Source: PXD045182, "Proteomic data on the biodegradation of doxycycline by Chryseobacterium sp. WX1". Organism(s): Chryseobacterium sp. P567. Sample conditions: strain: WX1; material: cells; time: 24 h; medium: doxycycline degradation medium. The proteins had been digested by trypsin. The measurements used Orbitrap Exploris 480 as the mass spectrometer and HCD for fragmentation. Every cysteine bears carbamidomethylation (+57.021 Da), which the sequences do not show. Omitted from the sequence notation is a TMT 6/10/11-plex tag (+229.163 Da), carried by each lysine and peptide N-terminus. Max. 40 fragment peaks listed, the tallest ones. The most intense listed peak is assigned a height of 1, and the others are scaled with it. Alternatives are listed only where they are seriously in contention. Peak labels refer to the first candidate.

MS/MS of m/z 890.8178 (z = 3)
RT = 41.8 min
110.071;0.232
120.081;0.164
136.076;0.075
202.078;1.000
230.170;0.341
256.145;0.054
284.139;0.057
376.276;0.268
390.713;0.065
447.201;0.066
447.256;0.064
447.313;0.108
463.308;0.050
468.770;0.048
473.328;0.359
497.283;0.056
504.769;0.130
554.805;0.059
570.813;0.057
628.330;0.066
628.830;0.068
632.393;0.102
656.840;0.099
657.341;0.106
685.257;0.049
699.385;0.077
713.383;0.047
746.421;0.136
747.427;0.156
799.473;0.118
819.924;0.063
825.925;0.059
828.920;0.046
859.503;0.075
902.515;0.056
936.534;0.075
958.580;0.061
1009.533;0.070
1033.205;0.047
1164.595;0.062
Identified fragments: 110.07 Imm-H; 120.08 Imm-F; 230.17 whole tag; 376.28 y1; 468.77 b6(2+); 473.33 y2; 497.28 b7(2+); 570.81 b8(2+); 628.33 b9(2+); 628.83 b9(2+)+i; 656.84 b10(2+); 657.34 b10(2+)+i; 713.38 b11(2+); 799.47 b5; 902.52 y6; 936.53 b6
Ranking:
#1 DILIDHGFDGITELDNSLPK	0.99
Modified residues: only the fixed ones
Formula: C114[13C]8H194N26[15N]2O38
Calculated mass: 2669.4318 Da
Error: -0.1 ppm
Explained intensity: 44%
Bonds covered: 10 of 19
Measured neutral mass: 2669.432 Da
Residues whose order the peaks leave open: D1-D5, T12-L14, D15-L18